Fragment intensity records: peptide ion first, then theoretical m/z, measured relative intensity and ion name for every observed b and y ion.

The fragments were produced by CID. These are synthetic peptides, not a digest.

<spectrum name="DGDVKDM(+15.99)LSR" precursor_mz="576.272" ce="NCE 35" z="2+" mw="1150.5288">
<m_z>288.083 375.235 383.200 387.151 432.734 490.247 518.758 522.270 630.273 637.297 765.392 864.461 890.392 977.424</m_z>
<h>18 2 12 6 78 10 100 14 10 35 27 4 4 4</h>
<ion>"b3" "y3" "y6(2+)" "b4" "y7(2+)" "y8(2+)" "y9(2+)" "y4" "b6" "y5" "y6" "y7" "b8" "b9"</ion>
</spectrum>

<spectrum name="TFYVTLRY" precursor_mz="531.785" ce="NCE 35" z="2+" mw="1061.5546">
<m_z>182.081 249.123 338.182 407.727 412.187 441.248 451.266 481.261 511.255 552.314 612.303 651.382 725.387 814.446 881.488</m_z>
<h>7 37 7 7 22 23 11 2 16 38 4 31 2 100 21</h>
<ion>"y1" "b2" "y2" "y6(2+)" "b3" "b7(2+)" "y3" "y7(2+)" "b4" "y4" "b5" "y5" "b6" "y6" "b7"</ion>
</spectrum>

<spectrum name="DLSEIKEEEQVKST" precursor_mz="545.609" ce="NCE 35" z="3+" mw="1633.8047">
<m_z>229.118 316.150 335.193 434.261 445.193 472.732 537.253 539.275 558.277 562.320 595.817 601.283 650.817 660.338 686.372 691.362 703.854 714.864 758.380</m_z>
<h>8 2 2 3 2 1 4 1 2 3 7 2 2 7 3 1 100 4 6</h>
<ion>"b2" "b3" "y3" "y4" "b4" "b8(2+)" "b9(2+)" "y9(2+)" "b5" "y5" "y10(2+)" "b10(2+)" "b11(2+)" "y11(2+)" "b6" "y6" "y12(2+)" "b12(2+)" "b13(2+)"</ion>
</spectrum>

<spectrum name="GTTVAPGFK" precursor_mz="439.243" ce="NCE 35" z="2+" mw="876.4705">
<m_z>159.076 260.124 351.203 359.193 360.208 430.230 448.255 519.293 618.361 719.409</m_z>
<h>2 1 7 7 16 100 6 17 7 11</h>
<ion>"b2" "b3" "y3" "b4" "y7(2+)" "b5" "y4" "y5" "y6" "y7"</ion>
</spectrum>

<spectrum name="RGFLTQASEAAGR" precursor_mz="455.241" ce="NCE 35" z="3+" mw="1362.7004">
<m_z>175.119 232.140 252.132 288.169 295.648 303.178 331.167 352.198 361.198 374.215 387.716 395.196 431.233 445.720 474.282 495.754 503.257 531.272 566.791 575.330 590.289 595.302 661.326 703.389 774.426 789.385 861.458</m_z>
<h>3 35 3 15 26 63 21 24 3 100 97 20 49 3 27 51 57 68 51 27 78 7 37 39 25 2 4</h>
<ion>"y1" "y2" "y5(2+)" "b5(2+)" "y6(2+)" "y3" "y7(2+)" "b6(2+)" "b3" "y4" "b7(2+)" "y8(2+)" "b8(2+)" "y9(2+)" "b4" "b9(2+)" "y5" "b10(2+)" "b11(2+)" "b5" "y6" "b12(2+)" "y7" "b6" "b7" "y8" "b8"</ion>
</spectrum>